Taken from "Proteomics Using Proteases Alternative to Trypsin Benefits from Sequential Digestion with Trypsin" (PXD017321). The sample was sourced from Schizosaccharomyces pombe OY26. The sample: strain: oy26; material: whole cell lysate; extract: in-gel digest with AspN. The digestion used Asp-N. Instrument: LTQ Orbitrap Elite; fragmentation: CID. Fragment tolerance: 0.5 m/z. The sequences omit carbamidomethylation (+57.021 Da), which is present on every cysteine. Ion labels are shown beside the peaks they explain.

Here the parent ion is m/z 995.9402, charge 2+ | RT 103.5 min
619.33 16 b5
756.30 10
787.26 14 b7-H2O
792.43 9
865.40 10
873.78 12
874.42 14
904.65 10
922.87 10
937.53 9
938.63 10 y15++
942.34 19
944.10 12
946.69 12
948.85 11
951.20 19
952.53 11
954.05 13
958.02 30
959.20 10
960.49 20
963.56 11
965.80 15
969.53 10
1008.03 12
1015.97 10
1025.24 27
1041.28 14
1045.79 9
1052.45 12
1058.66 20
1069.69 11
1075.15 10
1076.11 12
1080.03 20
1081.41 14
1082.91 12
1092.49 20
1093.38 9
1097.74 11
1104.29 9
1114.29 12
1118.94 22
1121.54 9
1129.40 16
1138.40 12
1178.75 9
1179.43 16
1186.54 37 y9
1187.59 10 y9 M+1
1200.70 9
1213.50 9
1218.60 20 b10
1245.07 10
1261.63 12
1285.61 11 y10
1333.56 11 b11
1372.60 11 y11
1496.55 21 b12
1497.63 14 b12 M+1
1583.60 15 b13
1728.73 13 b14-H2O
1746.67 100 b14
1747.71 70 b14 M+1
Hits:
  DPENYSVWKVDYSYPE	0.99
Modifications: none
Theoretical neutral mass: 1989.8632 Da
Precursor error: +1.3 ppm
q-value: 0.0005
Protein: Elongation factor 1-gamma (tef3, P40921)
Measured neutral mass: 1989.866 Da